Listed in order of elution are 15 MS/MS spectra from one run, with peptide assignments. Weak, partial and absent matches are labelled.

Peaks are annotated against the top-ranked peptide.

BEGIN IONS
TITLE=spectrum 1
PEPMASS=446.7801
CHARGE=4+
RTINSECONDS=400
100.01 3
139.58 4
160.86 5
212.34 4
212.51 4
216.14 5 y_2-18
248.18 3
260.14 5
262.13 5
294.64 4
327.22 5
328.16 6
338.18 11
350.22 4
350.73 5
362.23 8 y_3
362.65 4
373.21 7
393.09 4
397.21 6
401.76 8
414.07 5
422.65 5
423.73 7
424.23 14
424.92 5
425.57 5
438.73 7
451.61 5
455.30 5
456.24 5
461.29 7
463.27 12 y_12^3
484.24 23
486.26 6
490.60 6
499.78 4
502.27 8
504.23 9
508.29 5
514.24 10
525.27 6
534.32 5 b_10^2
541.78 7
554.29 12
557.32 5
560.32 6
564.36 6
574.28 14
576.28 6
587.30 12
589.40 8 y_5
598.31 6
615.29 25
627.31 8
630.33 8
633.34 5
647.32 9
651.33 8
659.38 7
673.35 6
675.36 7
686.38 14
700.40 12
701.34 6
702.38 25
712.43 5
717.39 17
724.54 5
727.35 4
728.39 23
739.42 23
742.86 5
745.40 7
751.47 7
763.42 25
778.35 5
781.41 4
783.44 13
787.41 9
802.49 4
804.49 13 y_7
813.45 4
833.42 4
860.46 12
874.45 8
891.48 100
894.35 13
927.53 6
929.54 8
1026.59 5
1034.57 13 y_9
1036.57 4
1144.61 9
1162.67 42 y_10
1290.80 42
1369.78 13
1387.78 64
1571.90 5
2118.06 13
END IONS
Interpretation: AVLLPKKTESQKVKSK (confidence 0.90)
Precursor error: -1.0 ppm
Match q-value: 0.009
Species: Mus musculus

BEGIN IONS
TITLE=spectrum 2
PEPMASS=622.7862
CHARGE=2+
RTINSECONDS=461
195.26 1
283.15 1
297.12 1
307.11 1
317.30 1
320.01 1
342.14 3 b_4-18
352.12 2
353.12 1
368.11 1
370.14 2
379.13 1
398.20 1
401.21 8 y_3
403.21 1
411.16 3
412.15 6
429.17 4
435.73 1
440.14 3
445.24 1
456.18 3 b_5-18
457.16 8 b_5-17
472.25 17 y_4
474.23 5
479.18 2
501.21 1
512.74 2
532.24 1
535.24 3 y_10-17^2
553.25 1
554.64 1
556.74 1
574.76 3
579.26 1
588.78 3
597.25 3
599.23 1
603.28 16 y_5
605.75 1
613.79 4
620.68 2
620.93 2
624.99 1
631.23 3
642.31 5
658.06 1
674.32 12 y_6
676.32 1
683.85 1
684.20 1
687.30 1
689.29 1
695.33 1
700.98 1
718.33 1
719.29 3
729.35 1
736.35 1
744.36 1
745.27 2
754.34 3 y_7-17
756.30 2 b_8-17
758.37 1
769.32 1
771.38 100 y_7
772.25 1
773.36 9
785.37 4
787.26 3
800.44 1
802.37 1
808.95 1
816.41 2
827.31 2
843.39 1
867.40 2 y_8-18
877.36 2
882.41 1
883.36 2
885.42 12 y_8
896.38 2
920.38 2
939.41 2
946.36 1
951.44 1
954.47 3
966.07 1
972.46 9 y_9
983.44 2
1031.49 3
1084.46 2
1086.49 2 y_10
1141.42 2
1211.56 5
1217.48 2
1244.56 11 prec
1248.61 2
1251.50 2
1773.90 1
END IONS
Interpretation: SANSNPAMAPRE (confidence 0.99)
Precursor error: -3.0 ppm
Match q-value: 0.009
Species: Mus musculus

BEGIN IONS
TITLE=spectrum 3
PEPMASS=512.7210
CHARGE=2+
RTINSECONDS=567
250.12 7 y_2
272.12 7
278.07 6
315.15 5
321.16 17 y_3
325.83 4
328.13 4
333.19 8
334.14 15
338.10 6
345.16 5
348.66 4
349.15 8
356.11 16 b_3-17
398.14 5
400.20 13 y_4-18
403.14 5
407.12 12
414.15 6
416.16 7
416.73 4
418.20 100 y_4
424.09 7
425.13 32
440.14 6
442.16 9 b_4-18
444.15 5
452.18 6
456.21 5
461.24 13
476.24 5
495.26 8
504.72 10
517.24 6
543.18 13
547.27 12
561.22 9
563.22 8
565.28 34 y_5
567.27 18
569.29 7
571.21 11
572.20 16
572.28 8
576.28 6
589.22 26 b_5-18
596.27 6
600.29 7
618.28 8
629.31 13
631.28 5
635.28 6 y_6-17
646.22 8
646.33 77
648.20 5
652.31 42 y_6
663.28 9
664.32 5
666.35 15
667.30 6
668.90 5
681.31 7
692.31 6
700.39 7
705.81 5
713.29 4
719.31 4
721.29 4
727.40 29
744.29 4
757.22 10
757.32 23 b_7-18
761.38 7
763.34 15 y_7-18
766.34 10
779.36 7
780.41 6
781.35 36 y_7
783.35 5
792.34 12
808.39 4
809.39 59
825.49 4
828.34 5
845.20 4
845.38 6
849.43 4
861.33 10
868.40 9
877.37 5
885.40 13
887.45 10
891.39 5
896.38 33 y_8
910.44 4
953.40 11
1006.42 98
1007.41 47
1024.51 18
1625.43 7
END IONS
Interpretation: QDESFPACK (confidence 0.99)
Precursor error: -5.6 ppm
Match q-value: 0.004

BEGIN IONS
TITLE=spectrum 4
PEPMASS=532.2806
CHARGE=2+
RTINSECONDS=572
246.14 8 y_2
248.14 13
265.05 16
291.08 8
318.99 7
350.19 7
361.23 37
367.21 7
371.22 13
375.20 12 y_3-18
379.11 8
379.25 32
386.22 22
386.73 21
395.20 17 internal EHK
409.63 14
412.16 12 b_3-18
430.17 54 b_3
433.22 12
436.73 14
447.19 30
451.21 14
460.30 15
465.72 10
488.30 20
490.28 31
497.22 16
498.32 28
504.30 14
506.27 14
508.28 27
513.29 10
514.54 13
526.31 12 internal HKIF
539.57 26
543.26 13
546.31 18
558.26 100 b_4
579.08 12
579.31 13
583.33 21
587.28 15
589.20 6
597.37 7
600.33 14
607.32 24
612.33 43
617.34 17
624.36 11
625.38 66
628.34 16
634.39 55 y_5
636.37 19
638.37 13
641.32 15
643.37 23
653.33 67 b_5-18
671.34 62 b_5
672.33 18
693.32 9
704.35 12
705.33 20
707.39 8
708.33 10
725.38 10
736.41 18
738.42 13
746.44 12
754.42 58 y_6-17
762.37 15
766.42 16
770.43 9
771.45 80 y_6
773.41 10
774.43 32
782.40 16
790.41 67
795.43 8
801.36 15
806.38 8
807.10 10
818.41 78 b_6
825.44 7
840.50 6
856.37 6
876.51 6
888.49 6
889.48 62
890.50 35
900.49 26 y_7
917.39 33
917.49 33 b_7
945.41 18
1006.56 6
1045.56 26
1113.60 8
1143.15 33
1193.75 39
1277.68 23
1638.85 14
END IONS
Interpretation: YEHKIFVQ (confidence 0.98)
Precursor error: -3.0 ppm
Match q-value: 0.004
Species: Mus musculus

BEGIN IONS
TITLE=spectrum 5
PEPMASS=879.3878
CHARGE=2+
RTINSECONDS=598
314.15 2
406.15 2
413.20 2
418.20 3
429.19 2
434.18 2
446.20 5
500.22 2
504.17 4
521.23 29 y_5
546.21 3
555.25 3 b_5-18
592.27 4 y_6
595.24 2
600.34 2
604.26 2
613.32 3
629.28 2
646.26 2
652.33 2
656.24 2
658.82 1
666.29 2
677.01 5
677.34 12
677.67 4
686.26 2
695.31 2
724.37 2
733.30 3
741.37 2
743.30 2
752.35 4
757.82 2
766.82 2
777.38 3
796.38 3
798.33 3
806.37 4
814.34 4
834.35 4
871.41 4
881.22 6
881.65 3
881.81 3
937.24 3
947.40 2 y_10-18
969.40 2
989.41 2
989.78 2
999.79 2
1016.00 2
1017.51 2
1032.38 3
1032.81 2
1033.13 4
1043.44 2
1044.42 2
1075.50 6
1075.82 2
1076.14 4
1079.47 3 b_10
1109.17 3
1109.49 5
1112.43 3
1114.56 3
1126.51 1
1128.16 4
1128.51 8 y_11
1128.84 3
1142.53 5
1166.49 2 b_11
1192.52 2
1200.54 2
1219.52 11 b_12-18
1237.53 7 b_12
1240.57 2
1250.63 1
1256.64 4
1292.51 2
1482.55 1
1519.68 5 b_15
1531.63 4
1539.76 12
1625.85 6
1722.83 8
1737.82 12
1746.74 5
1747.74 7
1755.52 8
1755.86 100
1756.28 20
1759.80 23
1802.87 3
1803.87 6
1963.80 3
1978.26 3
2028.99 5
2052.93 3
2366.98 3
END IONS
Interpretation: QTQNTGYGTQSAPQGYG (confidence 0.85)
Precursor error: -2.4 ppm
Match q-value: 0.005

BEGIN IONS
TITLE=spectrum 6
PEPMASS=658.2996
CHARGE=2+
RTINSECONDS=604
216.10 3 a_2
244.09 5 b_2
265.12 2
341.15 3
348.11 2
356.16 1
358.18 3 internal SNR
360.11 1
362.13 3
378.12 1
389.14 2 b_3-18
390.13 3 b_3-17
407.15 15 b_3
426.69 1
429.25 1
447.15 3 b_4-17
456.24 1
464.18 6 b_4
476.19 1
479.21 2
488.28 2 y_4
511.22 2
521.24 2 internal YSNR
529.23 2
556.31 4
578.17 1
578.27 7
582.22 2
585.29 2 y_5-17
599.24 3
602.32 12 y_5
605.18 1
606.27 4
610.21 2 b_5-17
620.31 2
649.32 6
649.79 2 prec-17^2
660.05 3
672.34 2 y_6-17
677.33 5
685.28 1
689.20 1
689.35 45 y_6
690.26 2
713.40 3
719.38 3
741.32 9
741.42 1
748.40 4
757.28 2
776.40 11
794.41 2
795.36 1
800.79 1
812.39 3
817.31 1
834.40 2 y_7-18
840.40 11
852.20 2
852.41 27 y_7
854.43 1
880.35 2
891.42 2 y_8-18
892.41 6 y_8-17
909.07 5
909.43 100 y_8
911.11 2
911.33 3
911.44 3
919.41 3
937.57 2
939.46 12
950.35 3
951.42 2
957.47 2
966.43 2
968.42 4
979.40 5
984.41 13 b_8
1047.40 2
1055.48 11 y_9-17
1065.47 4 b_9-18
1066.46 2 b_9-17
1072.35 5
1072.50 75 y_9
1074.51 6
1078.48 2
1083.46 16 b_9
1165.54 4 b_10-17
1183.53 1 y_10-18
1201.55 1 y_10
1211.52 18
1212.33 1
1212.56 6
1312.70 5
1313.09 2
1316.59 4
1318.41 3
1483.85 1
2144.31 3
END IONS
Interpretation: NEYGYSNRVVD (confidence 0.99)
Precursor error: +0.5 ppm
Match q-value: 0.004

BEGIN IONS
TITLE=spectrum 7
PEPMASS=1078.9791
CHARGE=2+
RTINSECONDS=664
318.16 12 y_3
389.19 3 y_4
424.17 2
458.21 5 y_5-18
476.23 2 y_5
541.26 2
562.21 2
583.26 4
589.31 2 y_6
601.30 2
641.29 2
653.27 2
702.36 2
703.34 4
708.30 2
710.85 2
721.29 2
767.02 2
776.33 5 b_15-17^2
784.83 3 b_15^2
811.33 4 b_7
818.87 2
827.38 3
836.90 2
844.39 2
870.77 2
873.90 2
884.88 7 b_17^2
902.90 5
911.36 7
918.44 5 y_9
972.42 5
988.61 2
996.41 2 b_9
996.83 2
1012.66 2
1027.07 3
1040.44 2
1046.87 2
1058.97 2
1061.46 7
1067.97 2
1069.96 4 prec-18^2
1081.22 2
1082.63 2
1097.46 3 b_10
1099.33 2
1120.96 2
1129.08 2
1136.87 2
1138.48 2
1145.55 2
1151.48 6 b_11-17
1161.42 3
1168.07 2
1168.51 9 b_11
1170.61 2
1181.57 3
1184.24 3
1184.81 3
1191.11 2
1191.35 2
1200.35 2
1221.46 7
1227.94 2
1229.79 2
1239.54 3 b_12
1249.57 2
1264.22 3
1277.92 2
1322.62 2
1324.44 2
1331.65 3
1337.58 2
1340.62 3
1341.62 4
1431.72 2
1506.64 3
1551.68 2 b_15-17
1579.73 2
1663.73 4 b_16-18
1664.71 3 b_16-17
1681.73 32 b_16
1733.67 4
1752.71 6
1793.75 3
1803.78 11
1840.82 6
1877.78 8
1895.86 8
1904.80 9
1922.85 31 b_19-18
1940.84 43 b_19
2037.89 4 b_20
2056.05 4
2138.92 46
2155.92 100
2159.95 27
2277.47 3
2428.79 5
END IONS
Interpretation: EVDVHQCQGTAATNNISATPT (confidence 0.90)
Precursor error: -17.0 ppm
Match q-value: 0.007
Species: Mus musculus

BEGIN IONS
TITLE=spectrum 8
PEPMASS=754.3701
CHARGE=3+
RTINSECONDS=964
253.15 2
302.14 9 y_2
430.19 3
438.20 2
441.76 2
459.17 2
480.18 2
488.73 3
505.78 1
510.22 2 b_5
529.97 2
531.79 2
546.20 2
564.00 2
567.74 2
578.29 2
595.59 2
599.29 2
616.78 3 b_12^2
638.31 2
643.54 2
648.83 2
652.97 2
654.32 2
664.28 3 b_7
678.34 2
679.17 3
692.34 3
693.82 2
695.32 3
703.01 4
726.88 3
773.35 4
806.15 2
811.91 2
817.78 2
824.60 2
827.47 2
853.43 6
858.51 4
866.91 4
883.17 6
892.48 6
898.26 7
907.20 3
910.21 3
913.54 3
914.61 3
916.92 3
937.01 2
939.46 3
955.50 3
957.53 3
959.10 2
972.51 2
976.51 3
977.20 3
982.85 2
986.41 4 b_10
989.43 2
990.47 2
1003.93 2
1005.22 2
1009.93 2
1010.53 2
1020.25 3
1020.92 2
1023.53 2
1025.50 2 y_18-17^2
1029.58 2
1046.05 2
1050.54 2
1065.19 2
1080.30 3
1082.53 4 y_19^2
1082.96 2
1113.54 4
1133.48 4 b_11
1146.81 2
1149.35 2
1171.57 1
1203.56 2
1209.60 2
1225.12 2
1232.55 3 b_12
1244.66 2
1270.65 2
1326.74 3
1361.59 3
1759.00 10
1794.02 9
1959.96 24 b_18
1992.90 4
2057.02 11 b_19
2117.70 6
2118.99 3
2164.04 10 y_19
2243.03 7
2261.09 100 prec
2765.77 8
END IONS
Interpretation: PPDAEGPHGQFVQDKKVEPW (confidence 0.90)
Precursor error: -1.2 ppm
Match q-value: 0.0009
Species: Mus musculus

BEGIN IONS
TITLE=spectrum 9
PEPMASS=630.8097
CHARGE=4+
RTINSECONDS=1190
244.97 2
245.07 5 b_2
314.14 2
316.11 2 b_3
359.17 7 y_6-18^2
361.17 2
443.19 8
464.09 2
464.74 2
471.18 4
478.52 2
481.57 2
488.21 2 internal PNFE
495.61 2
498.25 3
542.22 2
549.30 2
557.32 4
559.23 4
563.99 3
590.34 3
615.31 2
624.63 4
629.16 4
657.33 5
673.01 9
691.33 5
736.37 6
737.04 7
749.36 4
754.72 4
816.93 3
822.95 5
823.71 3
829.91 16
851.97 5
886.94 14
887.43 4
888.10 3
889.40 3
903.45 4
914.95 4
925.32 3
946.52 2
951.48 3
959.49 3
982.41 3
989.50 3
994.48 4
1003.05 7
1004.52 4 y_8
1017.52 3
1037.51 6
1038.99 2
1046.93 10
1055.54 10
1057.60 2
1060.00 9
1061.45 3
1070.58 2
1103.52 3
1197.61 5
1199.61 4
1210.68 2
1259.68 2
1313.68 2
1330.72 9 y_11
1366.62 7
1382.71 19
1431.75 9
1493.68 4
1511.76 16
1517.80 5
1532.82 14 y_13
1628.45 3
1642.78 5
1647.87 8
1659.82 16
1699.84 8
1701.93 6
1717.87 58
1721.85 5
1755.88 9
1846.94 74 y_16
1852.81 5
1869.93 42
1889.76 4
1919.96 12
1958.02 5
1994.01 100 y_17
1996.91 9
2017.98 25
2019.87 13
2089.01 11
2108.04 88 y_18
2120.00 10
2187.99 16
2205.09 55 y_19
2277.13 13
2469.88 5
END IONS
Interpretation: DEAPNFEANTTIGRIRFHDFLG (confidence 0.90)
Precursor error: -3.8 ppm
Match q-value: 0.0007
Species: Mus musculus

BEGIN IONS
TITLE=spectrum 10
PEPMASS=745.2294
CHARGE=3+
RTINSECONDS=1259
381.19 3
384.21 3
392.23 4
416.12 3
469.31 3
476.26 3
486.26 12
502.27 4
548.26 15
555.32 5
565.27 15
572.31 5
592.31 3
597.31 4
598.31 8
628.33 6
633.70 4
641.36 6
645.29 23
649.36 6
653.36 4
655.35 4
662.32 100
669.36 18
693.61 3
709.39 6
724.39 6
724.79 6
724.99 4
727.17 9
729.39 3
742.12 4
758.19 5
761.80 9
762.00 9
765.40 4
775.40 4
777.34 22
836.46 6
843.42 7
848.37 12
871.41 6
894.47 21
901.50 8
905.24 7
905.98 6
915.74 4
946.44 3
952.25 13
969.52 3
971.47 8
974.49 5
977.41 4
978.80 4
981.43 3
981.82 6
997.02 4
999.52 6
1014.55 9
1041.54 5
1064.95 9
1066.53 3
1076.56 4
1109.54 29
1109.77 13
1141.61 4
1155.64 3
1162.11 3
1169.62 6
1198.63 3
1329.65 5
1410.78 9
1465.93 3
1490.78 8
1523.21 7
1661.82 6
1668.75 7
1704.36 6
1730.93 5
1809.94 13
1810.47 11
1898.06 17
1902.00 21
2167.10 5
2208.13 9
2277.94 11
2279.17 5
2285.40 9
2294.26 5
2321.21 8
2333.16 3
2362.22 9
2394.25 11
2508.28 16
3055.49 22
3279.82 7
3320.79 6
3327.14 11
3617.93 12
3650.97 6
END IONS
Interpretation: unknown

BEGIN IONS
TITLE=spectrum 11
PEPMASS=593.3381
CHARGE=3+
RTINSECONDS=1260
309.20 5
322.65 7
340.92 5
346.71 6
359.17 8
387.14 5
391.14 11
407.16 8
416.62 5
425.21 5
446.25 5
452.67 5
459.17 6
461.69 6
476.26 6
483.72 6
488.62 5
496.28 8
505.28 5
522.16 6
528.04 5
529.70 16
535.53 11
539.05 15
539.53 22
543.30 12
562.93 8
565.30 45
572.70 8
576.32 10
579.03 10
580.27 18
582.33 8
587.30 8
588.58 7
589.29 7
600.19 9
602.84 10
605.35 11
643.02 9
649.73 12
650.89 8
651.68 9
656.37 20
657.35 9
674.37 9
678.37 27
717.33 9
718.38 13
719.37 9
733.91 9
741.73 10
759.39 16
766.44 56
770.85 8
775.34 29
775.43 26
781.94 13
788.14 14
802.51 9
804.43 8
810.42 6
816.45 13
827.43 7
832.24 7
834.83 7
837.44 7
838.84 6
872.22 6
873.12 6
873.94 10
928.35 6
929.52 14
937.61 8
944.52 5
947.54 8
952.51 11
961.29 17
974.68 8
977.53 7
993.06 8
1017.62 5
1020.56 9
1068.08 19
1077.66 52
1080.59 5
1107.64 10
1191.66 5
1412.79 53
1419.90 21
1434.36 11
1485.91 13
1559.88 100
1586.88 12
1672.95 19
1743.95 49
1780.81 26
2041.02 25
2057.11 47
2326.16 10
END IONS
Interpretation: no peptide assigned

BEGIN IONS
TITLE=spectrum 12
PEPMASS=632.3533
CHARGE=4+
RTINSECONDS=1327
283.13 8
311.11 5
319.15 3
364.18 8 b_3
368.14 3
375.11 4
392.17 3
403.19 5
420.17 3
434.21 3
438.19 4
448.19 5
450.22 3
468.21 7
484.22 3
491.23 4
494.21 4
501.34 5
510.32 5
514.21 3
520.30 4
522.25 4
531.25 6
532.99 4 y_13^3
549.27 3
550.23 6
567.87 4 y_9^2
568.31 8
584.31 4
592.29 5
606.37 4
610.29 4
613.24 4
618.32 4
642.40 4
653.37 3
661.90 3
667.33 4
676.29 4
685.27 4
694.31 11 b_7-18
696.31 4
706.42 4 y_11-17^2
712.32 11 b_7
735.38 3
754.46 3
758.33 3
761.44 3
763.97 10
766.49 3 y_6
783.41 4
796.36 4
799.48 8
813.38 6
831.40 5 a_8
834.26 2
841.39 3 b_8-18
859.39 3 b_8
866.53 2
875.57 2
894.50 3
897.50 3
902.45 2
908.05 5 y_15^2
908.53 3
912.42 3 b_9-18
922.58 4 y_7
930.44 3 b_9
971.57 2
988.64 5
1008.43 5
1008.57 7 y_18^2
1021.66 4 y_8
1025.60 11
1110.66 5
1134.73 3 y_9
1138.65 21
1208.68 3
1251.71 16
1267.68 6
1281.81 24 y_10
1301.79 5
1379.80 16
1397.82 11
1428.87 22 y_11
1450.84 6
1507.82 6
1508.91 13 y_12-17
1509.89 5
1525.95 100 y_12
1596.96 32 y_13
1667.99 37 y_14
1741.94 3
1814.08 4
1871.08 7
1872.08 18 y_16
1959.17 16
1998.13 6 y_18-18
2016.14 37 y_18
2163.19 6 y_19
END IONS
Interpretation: TVYFGSGFAAPFFIVRHQLLKK (confidence 0.99)
Precursor error: -4.2 ppm
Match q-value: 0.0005
Species: Mus musculus

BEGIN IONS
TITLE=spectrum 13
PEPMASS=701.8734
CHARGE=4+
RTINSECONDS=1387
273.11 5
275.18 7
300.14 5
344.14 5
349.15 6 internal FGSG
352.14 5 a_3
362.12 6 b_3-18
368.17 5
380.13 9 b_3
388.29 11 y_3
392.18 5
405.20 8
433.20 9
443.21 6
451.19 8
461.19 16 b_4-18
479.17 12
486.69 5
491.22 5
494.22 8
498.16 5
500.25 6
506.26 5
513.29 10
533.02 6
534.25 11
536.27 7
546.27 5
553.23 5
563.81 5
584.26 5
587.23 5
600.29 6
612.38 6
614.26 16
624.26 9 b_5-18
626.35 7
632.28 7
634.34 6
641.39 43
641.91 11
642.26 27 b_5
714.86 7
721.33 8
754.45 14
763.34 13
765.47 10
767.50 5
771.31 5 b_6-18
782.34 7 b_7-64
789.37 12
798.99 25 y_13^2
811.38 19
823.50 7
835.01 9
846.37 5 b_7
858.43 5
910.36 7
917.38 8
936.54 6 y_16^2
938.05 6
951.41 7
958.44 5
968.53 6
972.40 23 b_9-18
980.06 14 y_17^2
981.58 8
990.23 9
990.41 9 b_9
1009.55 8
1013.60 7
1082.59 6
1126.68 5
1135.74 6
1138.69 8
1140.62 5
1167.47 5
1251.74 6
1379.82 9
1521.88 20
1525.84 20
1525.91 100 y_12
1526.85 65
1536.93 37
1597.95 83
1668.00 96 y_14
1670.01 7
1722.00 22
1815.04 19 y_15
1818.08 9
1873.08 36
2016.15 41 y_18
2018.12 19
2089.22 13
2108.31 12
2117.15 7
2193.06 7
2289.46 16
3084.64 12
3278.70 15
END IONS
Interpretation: M[+15.9949]MTVYFGSGFAAPFFIVRHQLLKK (confidence 0.60) / MM[+15.9949]TVYFGSGFAAPFFIVRHQLLKK (confidence 0.25)
Species: Mus musculus

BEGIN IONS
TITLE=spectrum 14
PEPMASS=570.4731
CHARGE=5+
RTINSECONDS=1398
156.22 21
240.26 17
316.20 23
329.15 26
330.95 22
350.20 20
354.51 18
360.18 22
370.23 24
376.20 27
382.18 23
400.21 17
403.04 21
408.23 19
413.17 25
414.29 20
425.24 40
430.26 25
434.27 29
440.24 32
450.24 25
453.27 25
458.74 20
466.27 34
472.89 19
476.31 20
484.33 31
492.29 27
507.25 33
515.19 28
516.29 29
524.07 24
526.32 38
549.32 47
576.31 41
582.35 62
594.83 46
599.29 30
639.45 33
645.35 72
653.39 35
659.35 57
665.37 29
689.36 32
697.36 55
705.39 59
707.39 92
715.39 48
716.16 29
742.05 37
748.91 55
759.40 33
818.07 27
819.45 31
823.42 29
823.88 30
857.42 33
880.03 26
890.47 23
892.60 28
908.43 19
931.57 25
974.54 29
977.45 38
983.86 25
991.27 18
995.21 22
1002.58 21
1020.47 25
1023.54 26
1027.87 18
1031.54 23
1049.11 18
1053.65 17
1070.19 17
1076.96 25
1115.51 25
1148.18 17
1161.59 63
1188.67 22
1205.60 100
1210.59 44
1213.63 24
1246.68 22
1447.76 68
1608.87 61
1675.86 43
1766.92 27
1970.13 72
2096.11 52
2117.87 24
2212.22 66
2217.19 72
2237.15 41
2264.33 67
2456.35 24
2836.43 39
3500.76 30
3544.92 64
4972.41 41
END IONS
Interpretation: no confident match

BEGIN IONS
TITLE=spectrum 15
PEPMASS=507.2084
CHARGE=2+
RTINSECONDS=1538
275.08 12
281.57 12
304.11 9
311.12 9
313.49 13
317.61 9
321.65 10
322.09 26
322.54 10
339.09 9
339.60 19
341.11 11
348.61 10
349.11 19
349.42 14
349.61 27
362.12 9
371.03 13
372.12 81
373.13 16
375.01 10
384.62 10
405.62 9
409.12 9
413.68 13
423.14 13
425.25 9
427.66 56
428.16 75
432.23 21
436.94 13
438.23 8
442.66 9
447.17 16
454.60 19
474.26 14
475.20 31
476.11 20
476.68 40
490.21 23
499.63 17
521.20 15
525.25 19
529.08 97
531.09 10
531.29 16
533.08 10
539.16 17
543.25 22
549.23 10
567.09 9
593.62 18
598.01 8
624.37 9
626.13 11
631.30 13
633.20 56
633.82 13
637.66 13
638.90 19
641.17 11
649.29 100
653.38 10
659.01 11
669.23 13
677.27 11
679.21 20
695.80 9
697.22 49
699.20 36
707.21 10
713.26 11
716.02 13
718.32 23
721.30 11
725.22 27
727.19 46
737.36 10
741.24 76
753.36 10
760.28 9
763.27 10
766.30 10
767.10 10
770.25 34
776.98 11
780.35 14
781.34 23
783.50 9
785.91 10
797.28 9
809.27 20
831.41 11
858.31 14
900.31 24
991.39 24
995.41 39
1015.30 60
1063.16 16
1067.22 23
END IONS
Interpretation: no peptide assigned

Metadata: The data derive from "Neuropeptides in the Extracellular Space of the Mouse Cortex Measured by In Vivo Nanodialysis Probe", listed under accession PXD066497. The sample derives from Mus musculus. Measurement was carried out with no protease digestion. The mass spectrometer used for acquisition was timsTOF Pro.